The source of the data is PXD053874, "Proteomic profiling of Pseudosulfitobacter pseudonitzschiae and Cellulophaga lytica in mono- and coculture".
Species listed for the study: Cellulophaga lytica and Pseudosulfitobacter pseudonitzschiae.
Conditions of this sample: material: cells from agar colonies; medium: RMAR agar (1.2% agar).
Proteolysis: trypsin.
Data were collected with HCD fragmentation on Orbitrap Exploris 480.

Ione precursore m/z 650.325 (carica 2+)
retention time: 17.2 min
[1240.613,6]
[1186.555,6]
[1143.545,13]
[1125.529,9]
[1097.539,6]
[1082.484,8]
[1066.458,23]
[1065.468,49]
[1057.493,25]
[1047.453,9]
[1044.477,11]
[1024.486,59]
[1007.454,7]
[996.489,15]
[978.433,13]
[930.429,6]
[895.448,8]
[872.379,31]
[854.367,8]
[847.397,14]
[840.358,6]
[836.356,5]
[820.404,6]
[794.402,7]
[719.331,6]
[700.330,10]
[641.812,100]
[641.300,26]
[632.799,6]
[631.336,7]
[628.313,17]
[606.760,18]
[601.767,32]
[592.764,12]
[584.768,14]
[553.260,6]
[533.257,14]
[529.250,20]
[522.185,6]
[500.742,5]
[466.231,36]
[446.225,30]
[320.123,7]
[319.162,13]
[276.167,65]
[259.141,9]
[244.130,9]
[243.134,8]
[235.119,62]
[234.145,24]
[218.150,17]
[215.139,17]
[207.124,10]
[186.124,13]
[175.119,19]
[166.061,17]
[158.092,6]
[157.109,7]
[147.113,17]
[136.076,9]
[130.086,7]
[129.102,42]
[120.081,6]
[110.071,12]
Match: RVNFNYTETR [99%]
Mods: none | Share of listed intensity explained: 33% | Source protein: Gliding motility protein SprA N-terminal domain-containing protein (Celly_1877, F0RCK3) | Location: 1942-1951 | Measured neutral mass: 1298.635 Da | Order not fixed by the main ion series: F4-N5
Ions assigned: 120.081 = imm(F), 136.076 = imm(Y), 157.109 = y1-H2O+, 158.092 = y1-NH3+, 175.119 = y1+, 259.141 = y2-NH3+, 276.167 = y2+, 631.336 = b5+, 641.812 = precursor-NH3++, 794.402 = b6+, 895.448 = b7+, 930.429 = y7+, 996.489 = a8+, 1007.454 = b8-NH3+, 1024.486 = b8+, 1044.477 = y8+, 1097.539 = a9+, 1125.529 = b9+, 1143.545 = y9+